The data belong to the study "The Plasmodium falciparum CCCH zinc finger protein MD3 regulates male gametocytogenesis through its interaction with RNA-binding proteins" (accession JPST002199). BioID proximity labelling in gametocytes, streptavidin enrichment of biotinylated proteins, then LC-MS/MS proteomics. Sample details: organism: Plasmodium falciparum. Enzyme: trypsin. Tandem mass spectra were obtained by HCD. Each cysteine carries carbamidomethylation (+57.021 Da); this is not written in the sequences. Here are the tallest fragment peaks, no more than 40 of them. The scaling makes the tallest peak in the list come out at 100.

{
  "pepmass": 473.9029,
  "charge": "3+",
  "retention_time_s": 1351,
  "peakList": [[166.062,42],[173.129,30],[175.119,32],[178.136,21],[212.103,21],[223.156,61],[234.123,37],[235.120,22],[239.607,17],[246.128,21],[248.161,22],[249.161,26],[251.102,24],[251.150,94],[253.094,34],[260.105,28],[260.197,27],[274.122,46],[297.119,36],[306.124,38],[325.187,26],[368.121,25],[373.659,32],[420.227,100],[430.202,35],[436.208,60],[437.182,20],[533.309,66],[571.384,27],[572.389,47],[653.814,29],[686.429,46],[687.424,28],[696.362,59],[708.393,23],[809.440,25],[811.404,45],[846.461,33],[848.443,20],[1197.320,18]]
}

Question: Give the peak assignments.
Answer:
260.20	y_2 +LK
420.23	y_3 +C
533.31	y_4 +I
811.40	y_6 +DY
653.81	y_10 2+
436.21	y_10 3+
251.15	b_2 +LH
223.16	a_2
368.12	int HDD

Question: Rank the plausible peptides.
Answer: LHDDKDYICLK
Certainty: confident